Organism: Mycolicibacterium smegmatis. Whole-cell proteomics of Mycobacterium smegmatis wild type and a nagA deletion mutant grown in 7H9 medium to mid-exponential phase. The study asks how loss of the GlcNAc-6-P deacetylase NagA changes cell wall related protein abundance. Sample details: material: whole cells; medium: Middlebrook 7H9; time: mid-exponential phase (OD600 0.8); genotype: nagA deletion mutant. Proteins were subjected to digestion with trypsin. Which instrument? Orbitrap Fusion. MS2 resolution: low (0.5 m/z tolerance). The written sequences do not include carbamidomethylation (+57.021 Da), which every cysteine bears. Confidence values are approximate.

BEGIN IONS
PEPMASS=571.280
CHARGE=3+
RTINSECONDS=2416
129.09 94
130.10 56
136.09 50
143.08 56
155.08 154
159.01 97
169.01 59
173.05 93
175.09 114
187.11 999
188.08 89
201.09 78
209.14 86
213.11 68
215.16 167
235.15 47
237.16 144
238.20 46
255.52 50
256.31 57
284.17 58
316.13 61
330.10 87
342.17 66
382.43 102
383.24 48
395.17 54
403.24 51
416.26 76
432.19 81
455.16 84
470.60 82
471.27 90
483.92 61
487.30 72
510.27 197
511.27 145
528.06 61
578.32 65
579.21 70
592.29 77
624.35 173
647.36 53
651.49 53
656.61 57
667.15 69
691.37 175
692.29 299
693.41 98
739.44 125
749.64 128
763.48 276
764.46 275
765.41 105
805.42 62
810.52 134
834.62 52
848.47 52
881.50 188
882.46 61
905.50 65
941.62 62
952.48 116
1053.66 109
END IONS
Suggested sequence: TLDAEETAAADHALQR
Confidence: 0.99
Intensity explained: 39%
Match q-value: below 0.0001
Measured neutral mass: 1710.818 Da
Fragment ions:
- y1, 175.09
- y5, 624.35
- y6, 739.44
- y7, 810.52
- y8, 881.50
- y9, 952.48
- y10, 1053.66
- y13²⁺, 692.29
- y14²⁺, 749.64
- b2, 215.16
- b3, 330.10
- y12-H2O²⁺, 647.36
- a2, 187.11
- y8+i, 882.46